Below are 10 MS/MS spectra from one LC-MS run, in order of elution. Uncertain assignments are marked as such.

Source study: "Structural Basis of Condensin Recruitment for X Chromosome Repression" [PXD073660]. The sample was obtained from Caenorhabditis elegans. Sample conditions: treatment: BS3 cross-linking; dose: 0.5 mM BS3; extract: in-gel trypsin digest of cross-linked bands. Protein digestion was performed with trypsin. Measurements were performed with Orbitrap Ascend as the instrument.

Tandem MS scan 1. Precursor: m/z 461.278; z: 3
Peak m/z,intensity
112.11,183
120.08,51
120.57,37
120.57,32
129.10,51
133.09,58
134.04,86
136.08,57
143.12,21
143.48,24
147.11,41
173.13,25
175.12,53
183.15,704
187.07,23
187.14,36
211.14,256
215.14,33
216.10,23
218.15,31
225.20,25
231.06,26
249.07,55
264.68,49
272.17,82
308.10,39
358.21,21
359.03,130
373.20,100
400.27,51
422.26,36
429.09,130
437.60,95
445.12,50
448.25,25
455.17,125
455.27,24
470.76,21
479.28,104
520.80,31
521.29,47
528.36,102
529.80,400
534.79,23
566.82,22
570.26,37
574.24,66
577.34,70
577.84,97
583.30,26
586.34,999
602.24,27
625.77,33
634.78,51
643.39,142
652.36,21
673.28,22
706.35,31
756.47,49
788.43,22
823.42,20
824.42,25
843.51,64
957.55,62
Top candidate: [+26.0157]-ALLTNSLDKKPR (prob. 0.75)
Neutral mass: 1380.812 Da
Annotated peaks:
- 586.34: y10(2+)
- 183.15: a2
- 529.80: y9(2+)
- 211.14: b2
- 643.39: y5
- 479.28: y8(2+)
- 528.36: y4
- 577.84: y10-NH3(2+)
- 272.17: y2
- 577.34: y10-H2O(2+)
- 843.51: y7
- 957.55: y8
- 175.12: y1
- 400.27: y3
- 756.47: y6
- 264.68: y4(2+)
- 521.29: y9-NH3(2+)
- 422.26: y7(2+)
- 187.14: int LT-CO
- 215.14: int LT
- 520.80: y9-H2O(2+)
- 455.27: prec-H2O(3+)
- 216.10: int TN
- 470.76: y8-NH3(2+)

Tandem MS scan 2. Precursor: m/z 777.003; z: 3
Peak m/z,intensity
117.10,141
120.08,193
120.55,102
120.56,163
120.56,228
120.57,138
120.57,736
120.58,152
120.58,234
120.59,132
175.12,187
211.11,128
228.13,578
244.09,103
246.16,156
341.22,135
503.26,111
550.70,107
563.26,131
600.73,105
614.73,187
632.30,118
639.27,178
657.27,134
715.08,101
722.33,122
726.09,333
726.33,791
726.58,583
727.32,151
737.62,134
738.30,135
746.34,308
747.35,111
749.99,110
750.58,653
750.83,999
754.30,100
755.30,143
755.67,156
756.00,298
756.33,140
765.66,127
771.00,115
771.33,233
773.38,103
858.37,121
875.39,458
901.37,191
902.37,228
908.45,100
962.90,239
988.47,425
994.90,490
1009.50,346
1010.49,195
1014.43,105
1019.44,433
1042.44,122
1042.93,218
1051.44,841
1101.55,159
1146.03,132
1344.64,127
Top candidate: VQLTQM[+15.9949]DDDQLLENEQEAR and a calcium ion in place of two protons (+37.947 Da), position not fixed by the fragments (prob. 0.90)
Neutral mass: 2327.987 Da
Annotated peaks:
- 1051.44: y17(2+)
- 228.13: b2
- 994.90: y16(2+)
- 875.39: y7
- 1019.44: y17-CH4SO(2+)
- 988.47: y8
- 746.34: y6
- 756.00: prec-CH4SO(3+) isotope
- 962.90: y16-CH4SO(2+)
- 771.33: prec-NH3(3+)
- 1042.93: y17-NH3(2+)
- 175.12: y1
- 1101.55: y9
- 246.16: y2
- 755.67: prec-CH4SO(3+)
- 341.22: b3
- 211.11: b2-NH3
- 1344.64: y11
- 1042.44: y17-H2O(2+)
- 632.30: y5
- 771.00: prec-H2O(3+)
- 503.26: y4

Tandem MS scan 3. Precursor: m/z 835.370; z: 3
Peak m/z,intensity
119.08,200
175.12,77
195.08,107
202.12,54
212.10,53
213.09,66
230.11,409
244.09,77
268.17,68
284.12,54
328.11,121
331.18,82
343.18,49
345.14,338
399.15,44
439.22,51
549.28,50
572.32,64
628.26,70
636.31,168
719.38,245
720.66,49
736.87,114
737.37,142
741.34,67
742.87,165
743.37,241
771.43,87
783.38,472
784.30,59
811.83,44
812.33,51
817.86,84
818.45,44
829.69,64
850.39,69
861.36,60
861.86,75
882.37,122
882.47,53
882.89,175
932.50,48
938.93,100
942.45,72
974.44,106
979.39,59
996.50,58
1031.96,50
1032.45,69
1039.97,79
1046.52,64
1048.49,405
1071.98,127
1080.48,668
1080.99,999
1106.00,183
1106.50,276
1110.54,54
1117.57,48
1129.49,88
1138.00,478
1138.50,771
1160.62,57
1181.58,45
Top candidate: TQDPDAIEGTASDANNVFSNLM[+15.9949]R with a sodium ion in place of a proton (+21.982 Da); the site is not settled (prob. 0.90)
Neutral mass: 2503.088 Da
Annotated peaks:
- 1080.99: y20(2+) isotope
- 1138.50: y21(2+) isotope
- 1080.48: y20(2+)
- 1138.00: y21(2+)
- 783.38: y6
- 230.11: b2
- 1048.49: y20-CH4SO(2+)
- 345.14: b3
- 1106.50: y21-CH4SO(2+) isotope
- 719.38: y6-CH4SO
- 1106.00: y21-CH4SO(2+)
- 636.31: y5
- 1071.98: y20-NH3(2+)
- 328.11: b3-NH3
- 974.44: y18(2+)
- 938.93: y17(2+)
- 1129.49: y21-NH3(2+)
- 817.86: y15(2+)
- 175.12: y1
- 244.09: int QD
- 942.45: y18-CH4SO(2+)
- 628.26: b6
- 741.34: b7
- 213.09: b2-NH3
- 829.69: prec-NH3(3+)
- 572.32: y5-CH4SO
- 996.50: y8
- 284.12: int PDA
- 1110.54: y9
- 202.12: a2
- 212.10: b2-H2O
- 1031.96: y19(2+)
- 549.28: y4
- 720.66: y20(3+)
- 1117.57: y10-CH4SO
- 932.50: y8-CH4SO
- 1181.58: y10
- 399.15: int DPDA
- 818.45: y7-CH4SO

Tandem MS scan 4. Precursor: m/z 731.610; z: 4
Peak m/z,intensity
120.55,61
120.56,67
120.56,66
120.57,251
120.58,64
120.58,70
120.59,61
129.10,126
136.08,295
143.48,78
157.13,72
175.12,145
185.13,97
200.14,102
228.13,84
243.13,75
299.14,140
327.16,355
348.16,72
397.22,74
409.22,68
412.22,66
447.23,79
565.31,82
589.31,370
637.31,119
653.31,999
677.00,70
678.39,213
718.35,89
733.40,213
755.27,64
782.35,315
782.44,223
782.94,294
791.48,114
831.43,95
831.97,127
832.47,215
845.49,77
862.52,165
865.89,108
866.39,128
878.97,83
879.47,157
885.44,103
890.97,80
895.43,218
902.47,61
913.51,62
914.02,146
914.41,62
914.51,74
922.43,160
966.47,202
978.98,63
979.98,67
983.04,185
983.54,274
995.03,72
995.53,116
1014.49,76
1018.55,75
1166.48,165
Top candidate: [+43.0058]-TNGIMTGGYNDPGNKPALIALEPM[+15.9949]YAR (prob. 0.35)
Neutral mass: 2922.411 Da
Annotated peaks:
- 653.31: y5
- 589.31: y5-CH4SO
- 327.16: y5(2+)
- 782.35: y6
- 136.08: imm. Y
- 895.43: y7
- 966.47: y8
- 879.47: y16(2+) isotope
- 175.12: y1
- 866.39: b17(2+)
- 831.43: y7-CH4SO
- 718.35: y6-CH4SO
- 878.97: y16(2+)
- 565.31: int PGNKPA
- 397.22: int PGNK
- 409.22: y3
- 914.41: b18-NH3(2+)
- 902.47: y8-CH4SO

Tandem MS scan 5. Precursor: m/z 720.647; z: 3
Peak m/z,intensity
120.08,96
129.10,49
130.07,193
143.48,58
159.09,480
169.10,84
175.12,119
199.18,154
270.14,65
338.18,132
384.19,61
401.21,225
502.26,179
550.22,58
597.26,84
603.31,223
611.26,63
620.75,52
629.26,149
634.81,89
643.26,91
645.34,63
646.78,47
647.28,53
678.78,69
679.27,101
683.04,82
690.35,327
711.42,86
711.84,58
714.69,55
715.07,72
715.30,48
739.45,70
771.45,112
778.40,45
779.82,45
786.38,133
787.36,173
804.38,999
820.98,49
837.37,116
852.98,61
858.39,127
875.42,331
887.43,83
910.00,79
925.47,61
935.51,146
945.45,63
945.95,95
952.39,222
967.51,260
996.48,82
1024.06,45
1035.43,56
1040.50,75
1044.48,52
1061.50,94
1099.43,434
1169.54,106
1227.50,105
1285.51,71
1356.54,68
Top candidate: SFH[+57.0215]NFFDM[+15.9949]WANSTTPER (prob. 0.55); or [+57.0215]-SFHNFFDM[+15.9949]WANSTTPER (prob. 0.10)
Neutral mass: 2158.919 Da
Annotated peaks, assuming the first:
- 804.38: y7
- 159.09: imm. W
- 1099.43: b8
- 875.42: y8
- 690.35: y6
- 401.21: y3
- 603.31: y5
- 952.39: b7
- 502.26: y4
- 787.36: y7-NH3
- 786.38: y7-H2O
- 858.39: y8-NH3
- 175.12: y1
- 837.37: b6
- 679.27: b10(2+) isotope
- 120.08: imm. F
- 1061.50: y9
- 643.26: b9(2+)
- 1285.51: b9
- 678.78: b10(2+)
- 1356.54: b10
- 384.19: y3-NH3
- 550.22: b8(2+)
- 1035.43: b8-CH4SO
- 1044.48: y9-NH3

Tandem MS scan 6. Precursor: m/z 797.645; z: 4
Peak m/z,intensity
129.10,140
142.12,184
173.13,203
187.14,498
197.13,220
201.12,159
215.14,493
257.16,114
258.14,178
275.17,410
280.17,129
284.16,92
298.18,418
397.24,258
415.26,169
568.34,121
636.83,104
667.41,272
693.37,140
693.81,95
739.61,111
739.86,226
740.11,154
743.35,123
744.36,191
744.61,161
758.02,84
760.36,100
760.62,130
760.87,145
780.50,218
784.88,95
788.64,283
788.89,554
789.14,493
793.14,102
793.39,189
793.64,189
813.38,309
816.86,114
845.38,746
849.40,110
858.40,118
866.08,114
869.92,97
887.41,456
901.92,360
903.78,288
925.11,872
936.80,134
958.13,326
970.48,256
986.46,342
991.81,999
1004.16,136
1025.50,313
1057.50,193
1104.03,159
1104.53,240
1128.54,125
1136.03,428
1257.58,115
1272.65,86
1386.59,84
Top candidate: ITTVLNMKPEEILGM[+31.9898]VEEAAGTKM[+15.9949]YDQK (prob. 0.20); or ITTVLNM[+31.9898]KPEEILGMVEEAAGTKM[+15.9949]YDQK (prob. 0.15)
Neutral mass: 3186.551 Da
Annotated peaks, assuming the first:
- 991.81: y26(3+)
- 925.11: y24(3+)
- 187.14: a2
- 215.14: b2
- 887.41: y23(3+)
- 298.18: b3-H2O
- 275.17: y2
- 986.46: y8
- 958.13: y25(3+)
- 1025.50: y27(3+)
- 397.24: b4-H2O
- 197.13: b2-H2O
- 173.13: int TV-CO
- 1057.50: y9
- 793.39: prec-NH3(4+)
- 793.64: prec-NH3(4+) isotope
- 258.14: y2-NH3
- 415.26: b4
- 201.12: int TV
- 129.10: y1-H2O
- 1128.54: y10
- 743.35: y13(2+)
- 1257.58: y11
- 257.16: y2-H2O
- 849.40: y22(3+)
- 793.14: prec-H2O(4+)
- 693.81: y12(2+)

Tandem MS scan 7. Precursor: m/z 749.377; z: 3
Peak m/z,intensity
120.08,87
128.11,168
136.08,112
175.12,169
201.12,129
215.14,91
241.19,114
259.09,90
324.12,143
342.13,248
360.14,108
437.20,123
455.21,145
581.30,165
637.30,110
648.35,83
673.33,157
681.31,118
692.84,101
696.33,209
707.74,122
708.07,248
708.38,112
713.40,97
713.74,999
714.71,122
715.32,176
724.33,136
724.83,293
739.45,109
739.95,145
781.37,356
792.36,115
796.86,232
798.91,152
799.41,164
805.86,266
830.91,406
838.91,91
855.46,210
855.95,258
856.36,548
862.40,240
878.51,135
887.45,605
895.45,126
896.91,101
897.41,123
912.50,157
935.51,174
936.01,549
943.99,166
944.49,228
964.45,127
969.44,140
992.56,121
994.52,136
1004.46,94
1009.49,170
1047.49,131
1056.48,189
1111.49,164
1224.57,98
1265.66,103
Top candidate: [+42.0106]-ESTILVLSHLM[+15.9949]SNDMIQTR (prob. 0.80)
Neutral mass: 2245.109 Da
Annotated peaks:
- 887.45: y15(2+)
- 830.91: y14(2+)
- 781.37: y13(2+)
- 724.83: y12(2+)
- 855.95: y15-CH4SO(2+) isotope
- 342.13: b3-H2O
- 944.49: y16(2+) isotope
- 855.46: y15-CH4SO(2+)
- 175.12: y1
- 943.99: y16(2+)
- 799.41: y14-CH4SO(2+) isotope
- 1111.49: y9
- 798.91: y14-CH4SO(2+)
- 455.21: b4-H2O
- 994.52: y17(2+)
- 1047.49: y9-CH4SO
- 964.45: y8
- 681.31: y11(2+)
- 360.14: b3
- 692.84: y12-CH4SO(2+)
- 1224.57: y10
- 259.09: b2
- 648.35: y5

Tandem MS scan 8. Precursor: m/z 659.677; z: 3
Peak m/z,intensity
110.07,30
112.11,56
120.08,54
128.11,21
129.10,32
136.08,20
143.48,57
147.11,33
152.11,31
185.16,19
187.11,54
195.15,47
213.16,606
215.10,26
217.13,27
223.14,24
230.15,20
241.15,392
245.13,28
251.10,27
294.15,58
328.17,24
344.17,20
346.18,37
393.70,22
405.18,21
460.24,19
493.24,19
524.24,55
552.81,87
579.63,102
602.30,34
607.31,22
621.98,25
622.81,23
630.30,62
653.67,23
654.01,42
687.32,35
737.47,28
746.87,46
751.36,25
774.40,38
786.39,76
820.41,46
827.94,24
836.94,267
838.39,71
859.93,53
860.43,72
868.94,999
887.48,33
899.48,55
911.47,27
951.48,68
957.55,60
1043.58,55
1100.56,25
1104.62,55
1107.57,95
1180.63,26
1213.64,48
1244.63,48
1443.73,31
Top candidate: [+26.0157]-ITPFTFHGVISNITEM[+15.9949]K (prob. 0.85)
Monoisotopic mass: 1976.0077 Da
Neutral mass: 1976.009 Da
Annotated peaks:
- 868.94: y15(2+)
- 213.16: a2
- 241.15: b2
- 836.94: y15-CH4SO(2+)
- 579.63: y15(3+)
- 1107.57: y10
- 860.43: y15-NH3(2+)
- 838.39: y7
- 951.48: y8
- 630.30: int PFTFH
- 294.15: y2
- 112.11: a1
- 524.24: y4
- 1043.58: y10-CH4SO
- 120.08: imm. F
- 859.93: y15-H2O(2+)
- 1244.63: y11
- 820.41: y14(2+)
- 746.87: y13(2+)
- 774.40: y7-CH4SO
- 346.18: int TPF
- 687.32: int PFTFHG
- 147.11: y1
- 887.48: y8-CH4SO
- 129.10: y1-H2O
- 110.07: imm. H
- 245.13: int PF
- 217.13: int PF-CO
- 1180.63: y11-CH4SO
- 751.36: y6
- 223.14: b2-H2O
- 328.17: int TPF-H2O
- 622.81: y11(2+)
- 653.67: prec-H2O(3+)
- 405.18: y3-H2O
- 230.15: y2-CH4SO
- 493.24: int PFTF
- 460.24: y4-CH4SO

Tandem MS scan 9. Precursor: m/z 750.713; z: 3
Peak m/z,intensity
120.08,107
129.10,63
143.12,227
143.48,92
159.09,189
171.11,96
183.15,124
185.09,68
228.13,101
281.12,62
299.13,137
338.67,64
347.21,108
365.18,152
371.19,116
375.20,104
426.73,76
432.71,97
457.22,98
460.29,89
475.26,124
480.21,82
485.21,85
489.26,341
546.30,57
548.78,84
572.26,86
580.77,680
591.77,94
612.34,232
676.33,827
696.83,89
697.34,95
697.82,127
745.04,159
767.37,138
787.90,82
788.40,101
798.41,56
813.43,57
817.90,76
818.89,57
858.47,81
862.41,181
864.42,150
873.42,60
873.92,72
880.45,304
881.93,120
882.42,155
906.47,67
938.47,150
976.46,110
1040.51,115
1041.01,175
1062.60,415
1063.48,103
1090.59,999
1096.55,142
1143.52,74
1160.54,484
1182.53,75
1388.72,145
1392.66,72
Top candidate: GLGFLQEIPIPSNWPVDAM[+15.9949]K + a sodium ion in place of a proton (+21.982 Da) (site open) (prob. 0.90)
Neutral mass: 2249.117 Da
Annotated peaks:
- 1090.59: b10
- 676.33: y6
- 580.77: y10(2+)
- 1160.54: y10
- 1062.60: a10
- 880.45: b8
- 612.34: y6-CH4SO
- 143.12: a2
- 159.09: imm. W
- 862.41: y7
- 1041.01: y18(2+) isotope
- 745.04: prec-NH3(3+)
- 882.42: y15(2+) isotope
- 365.18: y3
- 938.47: y16(2+)
- 1388.72: b13
- 1096.55: y10-CH4SO
- 767.37: b7
- 299.13: int PSN
- 881.93: y15(2+)
- 1040.51: y18(2+)
- 976.46: y8
- 347.21: a4
- 120.08: imm. F
- 375.20: b4
- 1063.48: y9
- 228.13: b3
- 171.11: b2
- 572.26: y10-NH3(2+)
- 485.21: int PSNW
- 548.78: y10-CH4SO(2+)
- 480.21: y4
- 817.90: y14(2+)
- 1143.52: y10-NH3
- 873.92: y15-NH3(2+) isotope
- 185.09: int PS
- 906.47: y16-CH4SO(2+)
- 338.67: y6(2+)
- 129.10: y1-H2O
- 281.12: int PSN-H2O
- 873.42: y15-NH3(2+)
- 798.41: y7-CH4SO

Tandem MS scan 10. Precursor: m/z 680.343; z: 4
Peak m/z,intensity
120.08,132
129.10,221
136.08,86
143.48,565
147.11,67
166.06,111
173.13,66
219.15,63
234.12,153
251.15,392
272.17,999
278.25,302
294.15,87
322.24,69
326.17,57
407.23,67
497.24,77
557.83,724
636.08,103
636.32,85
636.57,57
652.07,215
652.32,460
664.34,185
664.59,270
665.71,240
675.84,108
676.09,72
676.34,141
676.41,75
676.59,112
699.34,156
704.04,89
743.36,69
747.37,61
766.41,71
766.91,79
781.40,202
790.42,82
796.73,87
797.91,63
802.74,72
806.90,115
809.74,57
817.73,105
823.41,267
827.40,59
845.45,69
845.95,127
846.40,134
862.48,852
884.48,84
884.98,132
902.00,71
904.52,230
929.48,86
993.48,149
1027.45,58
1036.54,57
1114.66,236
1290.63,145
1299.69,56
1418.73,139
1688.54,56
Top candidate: IHQDDSLW[+31.9898]KSIEKLFFYEIM[+15.9949]K (prob. 0.80)
Neutral mass: 2717.343 Da
Annotated peaks:
- 652.32: y20(4+) isotope
- 251.15: b2
- 664.59: prec-CH4SO(4+) isotope
- 823.41: y19(3+)
- 129.10: y1-H2O
- 652.07: y20(4+)
- 664.34: prec-CH4SO(4+)
- 699.34: y5
- 993.48: y7
- 676.34: prec-NH3(4+) isotope
- 846.40: y6
- 120.08: imm. F
- 806.90: b13(2+)
- 676.59: prec-NH3(4+) 2nd isotope
- 675.84: prec-H2O(4+)
- 704.04: y16(3+)
- 294.15: y2
- 136.08: imm. Y
- 929.48: y7-CH4SO
- 497.24: y7(2+)
- 676.09: prec-NH3(4+)
- 407.23: y3
- 147.11: y1
- 1027.45: b8
- 1299.69: y10-CH4SO